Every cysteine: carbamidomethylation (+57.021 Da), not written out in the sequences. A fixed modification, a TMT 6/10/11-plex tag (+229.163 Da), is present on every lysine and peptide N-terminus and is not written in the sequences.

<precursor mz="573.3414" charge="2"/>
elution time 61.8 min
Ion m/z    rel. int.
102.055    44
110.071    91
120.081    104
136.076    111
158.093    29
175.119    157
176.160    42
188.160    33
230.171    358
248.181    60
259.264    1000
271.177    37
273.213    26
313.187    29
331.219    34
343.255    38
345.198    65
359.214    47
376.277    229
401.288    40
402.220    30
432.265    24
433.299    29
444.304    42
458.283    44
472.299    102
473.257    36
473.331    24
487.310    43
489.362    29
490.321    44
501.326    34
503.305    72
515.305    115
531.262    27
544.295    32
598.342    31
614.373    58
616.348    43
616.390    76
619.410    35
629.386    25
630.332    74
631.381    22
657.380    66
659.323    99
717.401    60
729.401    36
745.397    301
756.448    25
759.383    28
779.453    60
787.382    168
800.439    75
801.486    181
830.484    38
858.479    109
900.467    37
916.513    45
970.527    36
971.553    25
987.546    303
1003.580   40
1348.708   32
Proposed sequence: DGLTEILR
Confidence: 0.99
Calculated monoisotopic mass: 1144.6655 Da
Error: +2.4 ppm
Share of listed intensity explained: 31%
Bonds covered: 7 of 7
Source protein: Uncharacterized protein YloU (yloU, O34318)
Taxon: Bacillus subtilis
Observed mass: 1144.668 Da
Order taken from the database: none
Annotated peaks: y1 175.119 | y3 401.288 | y5 631.381 | y7 801.486 | b1 345.198 | b2 402.220 | b3 515.305 | b4 616.348 | b5 745.397 | b6 858.479 | y1-NH3 158.093 | y2-NH3 271.177 | b4-H2O 598.342 | a3 487.310 | a5 717.401 | a6 830.484 | imm E 102.055 | whole tag 230.171

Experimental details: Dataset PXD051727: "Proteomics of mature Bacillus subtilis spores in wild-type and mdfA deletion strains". The sample was taken from Bacillus subtilis PY79. Recorded for this sample: strain: PY79; material: mature spores; extract: high pH reversed-phase peptide fraction; fraction: 3. For digestion, trypsin was used. MS/MS acquired on Orbitrap Fusion.